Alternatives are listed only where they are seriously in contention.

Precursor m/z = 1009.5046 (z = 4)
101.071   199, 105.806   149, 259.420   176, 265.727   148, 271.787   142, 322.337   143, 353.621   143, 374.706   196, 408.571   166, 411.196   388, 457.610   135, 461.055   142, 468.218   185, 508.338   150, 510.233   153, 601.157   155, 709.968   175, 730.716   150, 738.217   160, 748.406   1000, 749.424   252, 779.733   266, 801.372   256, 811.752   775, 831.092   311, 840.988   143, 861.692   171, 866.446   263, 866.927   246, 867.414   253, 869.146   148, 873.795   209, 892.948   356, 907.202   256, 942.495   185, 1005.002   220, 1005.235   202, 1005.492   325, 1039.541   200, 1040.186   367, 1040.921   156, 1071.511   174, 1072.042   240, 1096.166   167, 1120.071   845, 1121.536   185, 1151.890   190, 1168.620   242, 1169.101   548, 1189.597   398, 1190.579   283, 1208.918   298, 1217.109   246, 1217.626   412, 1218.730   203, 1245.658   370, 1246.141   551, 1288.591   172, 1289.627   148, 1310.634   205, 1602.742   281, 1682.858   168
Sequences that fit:
- GPQQGPPQQGGQQQQGPPPPQGKPQGPPQQGGHPPPPQGR at M+1 (prob. 0.50)
- GPQQGPPQQGGQQQQGPPPPQGKPQGPPQ[Deamidated]QGGHPPPPQGR (prob. 0.15)
- GPQQGPPQQGGQQQQGPPPPQGKPQ[Deamidated]GPPQQGGHPPPPQGR (prob. 0.10)
- GPQQGPPQQGGQQQQGPPPPQGKPQGPPQQ[Deamidated]GGHPPPPQGR (prob. 0.10)
Taxon: Homo sapiens
Measured neutral mass: 4033.989 Da (M+1 peak)
Fragment matches (best match):
- y7, 748.41
- y7++, 374.71
- y9, 942.50
- y17++, 866.45
- y22++, 1120.07
- y23++, 1168.62
- y24++, 1217.11
- y24+++, 811.75
- y25++, 1245.66
- y31+++, 1039.54
- y35+++, 1189.60
- b4, 411.20
- b5, 468.22
- b13, 1288.59
- parent-NH3++++, 1005.00
- Q immonium, 101.07

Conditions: The sample comes from Homo sapiens. Tandem mass spectra were obtained by HCD.